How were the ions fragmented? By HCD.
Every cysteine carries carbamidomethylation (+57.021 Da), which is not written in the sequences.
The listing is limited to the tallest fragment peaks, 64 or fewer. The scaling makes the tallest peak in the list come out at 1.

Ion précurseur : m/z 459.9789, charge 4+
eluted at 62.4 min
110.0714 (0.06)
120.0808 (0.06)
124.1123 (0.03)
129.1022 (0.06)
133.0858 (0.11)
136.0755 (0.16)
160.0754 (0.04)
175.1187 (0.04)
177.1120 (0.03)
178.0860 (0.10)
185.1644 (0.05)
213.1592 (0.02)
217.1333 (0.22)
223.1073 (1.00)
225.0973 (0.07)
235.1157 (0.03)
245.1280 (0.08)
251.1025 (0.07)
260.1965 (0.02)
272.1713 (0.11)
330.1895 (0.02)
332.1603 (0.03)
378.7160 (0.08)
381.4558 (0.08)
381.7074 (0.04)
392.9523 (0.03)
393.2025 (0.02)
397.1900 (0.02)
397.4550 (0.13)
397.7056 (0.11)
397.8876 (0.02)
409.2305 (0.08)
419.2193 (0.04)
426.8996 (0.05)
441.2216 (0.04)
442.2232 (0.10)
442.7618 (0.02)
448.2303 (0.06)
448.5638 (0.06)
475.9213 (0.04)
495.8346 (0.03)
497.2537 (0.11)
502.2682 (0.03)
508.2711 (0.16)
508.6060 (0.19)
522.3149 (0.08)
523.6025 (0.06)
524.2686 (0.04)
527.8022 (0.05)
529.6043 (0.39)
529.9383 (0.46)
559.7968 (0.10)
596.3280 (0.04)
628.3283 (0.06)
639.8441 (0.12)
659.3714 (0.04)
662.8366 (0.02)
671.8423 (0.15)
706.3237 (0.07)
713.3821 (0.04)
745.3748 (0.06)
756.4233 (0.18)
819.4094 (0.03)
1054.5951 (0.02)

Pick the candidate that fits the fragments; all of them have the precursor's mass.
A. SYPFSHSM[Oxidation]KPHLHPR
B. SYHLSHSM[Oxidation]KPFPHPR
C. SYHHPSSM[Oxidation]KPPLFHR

Selected: A, SYPFSHSM[Oxidation]KPHLHPR. The b and y ion matches total 18 for A, 5 for B and 3 for C.

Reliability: very high
Fragment assignments: 223.1073 is a2, 529.9383 is y13 3+ isotope, 529.6043 is y13 3+, 217.1333 is internal PF-CO, 756.4233 is y6, 136.0755 is Y immonium, 671.8423 is y11 2+, 397.4550 is y13 4+, 639.8441 is y11-CH4SO 2+, 397.7056 is y13 4+ isotope, 272.1713 is y2, 497.2537 is y12 3+, 559.7968 is y9 2+, 409.2305 is y3, 245.1280 is internal PF, 378.7160 is y6 2+, 522.3149 is y4, 706.3237 is b12-NH3 2+, 251.1025 is b2, 225.0973 is internal SH, 745.3748 is y12 2+, 120.0808 is F immonium, 628.3283 is y10 2+, 448.5638 is y11 3+ isotope, 110.0714 is H immonium, 448.2303 is y11 3+, 713.3821 is y12-CH4SO 2+, 175.1187 is y1, 659.3714 is y5, 419.2193 is y10 3+, 596.3280 is y10-CH4SO 2+, 332.1603 is internal PFS, 330.1895 is y5 2+, 662.8366 is y11-H2O 2+, 442.7618 is y7 2+, 1054.5951 is y9-CH4SO